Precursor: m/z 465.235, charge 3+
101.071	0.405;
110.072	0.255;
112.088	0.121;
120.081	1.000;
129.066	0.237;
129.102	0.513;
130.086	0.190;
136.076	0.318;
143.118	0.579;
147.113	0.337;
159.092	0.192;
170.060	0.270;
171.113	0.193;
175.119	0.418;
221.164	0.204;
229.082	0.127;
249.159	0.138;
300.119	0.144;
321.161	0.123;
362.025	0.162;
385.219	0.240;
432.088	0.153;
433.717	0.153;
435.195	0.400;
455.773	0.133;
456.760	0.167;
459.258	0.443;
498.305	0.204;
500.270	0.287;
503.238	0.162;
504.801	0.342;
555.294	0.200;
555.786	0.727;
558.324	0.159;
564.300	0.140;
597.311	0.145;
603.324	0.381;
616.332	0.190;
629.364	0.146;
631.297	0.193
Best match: RGVSCQFGPDVTK
Estimated probability: 90%
PTMs: none
Formula: C59H96N18O19S
Calculated monoisotopic mass: 1392.6820 Da
Matched intensity: 29%
Bond coverage: 4 of 12
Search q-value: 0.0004
Species: Homo sapiens
Neutral mass: 1392.683 Da
Residues whose order the peaks leave open: R1-C5, G8-T12
Peak labels: imm(Q) (101.071), imm(R-NH3) (112.088), imm(F) (120.081), y1-H2O (129.102), y1-NH3 (130.086), y1 (147.113), b5 (503.238), y6 (616.332), b6 (631.297)

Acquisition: The sample analysed here came from Homo sapiens. The sample was digested using trypsin. The measurements used Q Exactive HF-X as the mass spectrometer and HCD for fragmentation.